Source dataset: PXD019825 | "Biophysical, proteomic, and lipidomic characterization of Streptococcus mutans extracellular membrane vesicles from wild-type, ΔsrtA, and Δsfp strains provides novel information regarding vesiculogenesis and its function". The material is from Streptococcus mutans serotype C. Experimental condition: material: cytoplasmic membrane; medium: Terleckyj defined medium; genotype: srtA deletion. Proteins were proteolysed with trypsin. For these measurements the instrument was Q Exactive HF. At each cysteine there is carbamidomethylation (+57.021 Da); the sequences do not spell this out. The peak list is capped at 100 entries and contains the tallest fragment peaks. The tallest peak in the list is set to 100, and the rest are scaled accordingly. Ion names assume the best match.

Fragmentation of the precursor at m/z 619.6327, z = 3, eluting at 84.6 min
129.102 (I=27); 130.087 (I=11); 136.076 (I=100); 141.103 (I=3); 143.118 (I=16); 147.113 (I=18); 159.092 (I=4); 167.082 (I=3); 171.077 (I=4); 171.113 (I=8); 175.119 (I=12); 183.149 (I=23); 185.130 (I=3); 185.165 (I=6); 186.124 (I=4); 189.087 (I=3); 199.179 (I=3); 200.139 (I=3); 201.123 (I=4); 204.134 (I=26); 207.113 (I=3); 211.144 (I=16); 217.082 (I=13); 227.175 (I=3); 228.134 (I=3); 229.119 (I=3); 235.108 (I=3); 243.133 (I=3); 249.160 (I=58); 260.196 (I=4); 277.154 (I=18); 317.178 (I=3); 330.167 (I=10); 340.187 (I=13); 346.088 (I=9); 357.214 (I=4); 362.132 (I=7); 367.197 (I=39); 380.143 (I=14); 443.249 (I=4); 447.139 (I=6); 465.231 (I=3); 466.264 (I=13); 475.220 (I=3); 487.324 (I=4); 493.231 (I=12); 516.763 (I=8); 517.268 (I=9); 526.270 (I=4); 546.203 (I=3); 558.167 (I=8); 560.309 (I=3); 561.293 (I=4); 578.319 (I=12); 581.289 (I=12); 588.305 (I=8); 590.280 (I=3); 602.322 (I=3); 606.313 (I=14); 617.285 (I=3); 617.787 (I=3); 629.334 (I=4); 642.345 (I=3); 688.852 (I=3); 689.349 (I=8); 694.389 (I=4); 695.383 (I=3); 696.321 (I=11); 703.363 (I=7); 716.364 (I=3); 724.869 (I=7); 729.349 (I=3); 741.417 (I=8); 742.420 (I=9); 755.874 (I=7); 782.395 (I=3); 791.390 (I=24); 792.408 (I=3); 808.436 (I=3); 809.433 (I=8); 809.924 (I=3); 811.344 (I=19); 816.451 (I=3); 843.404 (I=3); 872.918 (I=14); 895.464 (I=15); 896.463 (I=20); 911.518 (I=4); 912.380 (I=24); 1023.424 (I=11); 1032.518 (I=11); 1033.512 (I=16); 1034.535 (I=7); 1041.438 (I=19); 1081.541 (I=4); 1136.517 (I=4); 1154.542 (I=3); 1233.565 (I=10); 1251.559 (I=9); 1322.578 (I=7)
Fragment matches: y(1) +K 147.113, y(2) +G 204.134, y(3) +Y 367.197, y(4) +V 466.264, y(5) +D 581.289, y(6) +D 696.321, y(7) +D 811.344, y(8) +T 912.380, y(9) +E 1041.438, y(11) +PL 1251.559, b(2) +LY 277.154, b(4) +TD 493.231, b(5) +L 606.313, b(6) +P 703.363, b(7) +L 816.451, y(1)-H2O 129.102, y(1)-NH3 130.087, y(2)-H2O 186.124, y(9)-H2O 1023.424, y(10)-H2O 1136.517, y(11)-H2O 1233.565, y(11)-H2O++ 617.285, y(11)-NH3++ 617.787, b(4)-H2O 475.220, b(5)-H2O 588.305, a(2) 249.160, a(4) 465.231, a(5) 578.319, internal-LP-CO 183.149, internal-TD-CO 189.087, internal-DL-CO 201.123, internal-LP 211.144, internal-TD 217.082, internal-DL 229.119, internal-LE 243.133, internal-TDL 330.167, internal-PLE 340.187, internal-DDD 346.088, internal-YTD-H2O 362.132, internal-YTD 380.143, internal-TDDD 447.139, immonium Y 136.076
Peptide matches:
  LYTDLPLETDDDVYGK [0.99]
Theoretical neutral mass: 1855.8727 Da
Matched intensity: 64%
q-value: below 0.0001
Source protein: DNA polymerase I (polA, A0AAX1K1A8)
Protein positions: 416-431
Order not shown by the fragments: L1-Y2, T3-D4